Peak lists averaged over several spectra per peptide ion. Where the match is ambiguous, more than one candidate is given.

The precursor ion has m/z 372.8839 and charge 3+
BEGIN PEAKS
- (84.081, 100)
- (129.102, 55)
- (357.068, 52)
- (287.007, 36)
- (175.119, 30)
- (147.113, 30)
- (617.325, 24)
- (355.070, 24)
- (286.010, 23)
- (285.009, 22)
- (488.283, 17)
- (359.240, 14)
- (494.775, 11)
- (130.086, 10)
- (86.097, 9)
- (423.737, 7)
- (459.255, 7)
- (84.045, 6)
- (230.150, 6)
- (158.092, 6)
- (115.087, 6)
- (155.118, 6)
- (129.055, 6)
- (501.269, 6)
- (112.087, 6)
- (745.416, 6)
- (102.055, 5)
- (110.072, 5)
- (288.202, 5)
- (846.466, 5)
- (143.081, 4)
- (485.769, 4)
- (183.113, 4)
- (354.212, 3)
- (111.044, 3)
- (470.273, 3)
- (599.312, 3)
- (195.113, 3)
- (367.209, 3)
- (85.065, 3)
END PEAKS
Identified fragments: 84.045: immonium E-H2O, 84.081: immonium K-NH3, 86.097: immonium L/I, 102.055: immonium E, 112.087: immonium R-NH3, 158.092: y1-NH3, 175.119: y1, 183.113: b2-NH3, 288.202: y2, 354.212: b4-H2O, 359.240: y3, 367.209: precursor-NH3³⁺, 423.737: y7²⁺, 459.255: y8²⁺, 470.273: y4-H2O, 485.769: y9-H2O²⁺, 488.283: y4, 494.775: y9²⁺, 599.312: y5-H2O, 617.325: y5, 745.416: y6, 846.466: y7
Assignment: KAATKEEAIR, 99%
Modifications: none | Molecular formula: C47H85N15O16 | Calculated mass: 1115.6299 Da | Explained intensity: 48% | Source protein: PTS system mannitol-specific EIICBA component (mtlA, P00550) | Stretches of unproven order: none

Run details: The sample under study is from Escherichia coli. MS/MS fragmentation: HCD.